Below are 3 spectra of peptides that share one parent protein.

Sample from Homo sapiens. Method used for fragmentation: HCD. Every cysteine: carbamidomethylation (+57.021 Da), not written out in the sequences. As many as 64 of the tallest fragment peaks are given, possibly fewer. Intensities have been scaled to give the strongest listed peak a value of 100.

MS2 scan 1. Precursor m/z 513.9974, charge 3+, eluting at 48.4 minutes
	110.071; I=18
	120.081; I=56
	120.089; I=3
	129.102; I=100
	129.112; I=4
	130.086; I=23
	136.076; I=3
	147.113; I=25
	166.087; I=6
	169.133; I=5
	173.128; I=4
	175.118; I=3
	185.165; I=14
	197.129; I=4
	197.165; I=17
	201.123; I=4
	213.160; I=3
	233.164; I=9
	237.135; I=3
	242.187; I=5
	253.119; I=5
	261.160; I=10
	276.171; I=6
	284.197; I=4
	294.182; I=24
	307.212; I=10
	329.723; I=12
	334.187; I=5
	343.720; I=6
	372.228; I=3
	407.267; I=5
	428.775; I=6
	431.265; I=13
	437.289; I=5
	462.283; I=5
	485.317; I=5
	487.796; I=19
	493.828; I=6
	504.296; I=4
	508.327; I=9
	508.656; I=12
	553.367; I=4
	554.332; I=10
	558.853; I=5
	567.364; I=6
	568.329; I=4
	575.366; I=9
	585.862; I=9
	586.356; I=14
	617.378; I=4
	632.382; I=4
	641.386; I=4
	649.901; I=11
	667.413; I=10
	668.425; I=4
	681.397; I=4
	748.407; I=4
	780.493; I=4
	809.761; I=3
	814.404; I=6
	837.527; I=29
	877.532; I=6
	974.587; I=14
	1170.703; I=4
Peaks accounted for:
147.113: y(1) +K
294.182: y(2) +F
407.267: y(3) +L
554.332: y(4) +F
667.413: y(5) +I
780.493: y(6) +L
837.527: y(7) +G
974.587: y(8) +H
487.796: y(8)²⁺
1170.703: y(10) +PV
585.862: y(10)²⁺
649.901: y(11)²⁺ +K
242.187: b(2) +KL
437.289: b(8)²⁺
493.828: b(9)²⁺ +I
567.364: b(10)²⁺ +F
129.102: y(1)-H2O
130.086: y(1)-NH3
276.171: y(2)-H2O
641.386: y(11)-NH3²⁺
343.720: b(6)-NH3²⁺
372.228: b(7)-NH3²⁺
428.775: b(8)-NH3²⁺
485.317: b(9)-NH3²⁺
558.853: b(10)-NH3²⁺
508.327: precursor-NH3³⁺
169.133: int(PV-CO)
197.129: int(PV)
233.164: int(IF-CO)
237.135: int(VH)
261.160: int(IF)
284.197: int(GLI)
334.187: int(PVH)
431.265: int(GLIF)
462.283: int(KPVH)
504.296: int(PVHGL)
617.378: int(PVHGLI)
110.071: imm(H)
120.081: imm(F)
Peptide: KLKPVHGLIFLFK
Reliability: secure

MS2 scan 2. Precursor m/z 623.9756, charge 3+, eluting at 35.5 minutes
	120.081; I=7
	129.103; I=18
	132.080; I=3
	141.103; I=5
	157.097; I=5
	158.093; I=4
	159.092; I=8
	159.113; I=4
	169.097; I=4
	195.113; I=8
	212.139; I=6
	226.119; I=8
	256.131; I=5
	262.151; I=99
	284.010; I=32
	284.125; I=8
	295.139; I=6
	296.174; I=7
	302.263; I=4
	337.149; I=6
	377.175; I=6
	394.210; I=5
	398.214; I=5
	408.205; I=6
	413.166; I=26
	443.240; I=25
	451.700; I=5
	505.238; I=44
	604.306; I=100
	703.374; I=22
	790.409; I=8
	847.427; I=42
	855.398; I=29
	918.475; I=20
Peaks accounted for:
262.151: y(2) +SR
377.175: y(3) +D
505.238: y(4) +Q
604.306: y(5) +V
703.374: y(6) +V
790.409: y(7) +S
847.427: y(8) +G
918.475: y(9) +A
158.093: b(2)²⁺ +KW
443.240: b(3) +Q
855.398: b(7)
141.103: int(PA-CO)
169.097: int(PA)
226.119: int(QP)
284.125: int(PGE)
413.166: int(PGEE)
159.092: imm(W)
Peptide: KWQPGEEPAGSVVQDSR
Reliability: secure

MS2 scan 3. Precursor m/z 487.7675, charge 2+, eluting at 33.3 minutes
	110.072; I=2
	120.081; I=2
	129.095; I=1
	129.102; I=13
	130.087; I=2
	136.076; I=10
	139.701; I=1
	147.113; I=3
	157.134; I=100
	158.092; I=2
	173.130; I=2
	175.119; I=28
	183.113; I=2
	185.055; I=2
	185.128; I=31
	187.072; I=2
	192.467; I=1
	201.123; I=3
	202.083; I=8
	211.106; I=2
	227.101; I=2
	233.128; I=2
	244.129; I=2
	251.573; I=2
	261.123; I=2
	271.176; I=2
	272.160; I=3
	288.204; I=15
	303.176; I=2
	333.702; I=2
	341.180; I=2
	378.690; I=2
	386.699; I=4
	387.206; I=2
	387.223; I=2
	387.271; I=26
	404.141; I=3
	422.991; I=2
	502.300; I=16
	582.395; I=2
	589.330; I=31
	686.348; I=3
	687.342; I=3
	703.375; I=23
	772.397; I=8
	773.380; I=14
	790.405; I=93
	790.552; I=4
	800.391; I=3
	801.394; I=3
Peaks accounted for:
175.119: y(1) +R
288.204: y(2) +I
387.271: y(3) +V
502.300: y(4) +D
589.330: y(5) +S
703.375: y(6) +N
790.405: y(7) +S
185.128: b(2) +AL
272.160: b(3) +S
158.092: y(1)-NH3
271.176: y(2)-NH3
686.348: y(6)-NH3
772.397: y(7)-H2O
773.380: y(7)-NH3
386.699: y(7)-H2O²⁺
157.134: a(2)
173.130: int(LS-CO)
183.113: int(LS-H2O)
201.123: int(LS)
202.083: int(SN)
404.141: int(SNSD)
Peptide: ALSNSDVIR
Reliability: secure

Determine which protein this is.
Ubiquitin carboxyl-terminal hydrolase isozyme L5 (UCHL5, Q9Y5K5).

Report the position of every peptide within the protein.
KLKPVHGLIFLFK (45-57), KWQPGEEPAGSVVQDSR (57-73), ALSNSDVIR (129-137).

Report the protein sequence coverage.
38 of 329 residues covered (12%).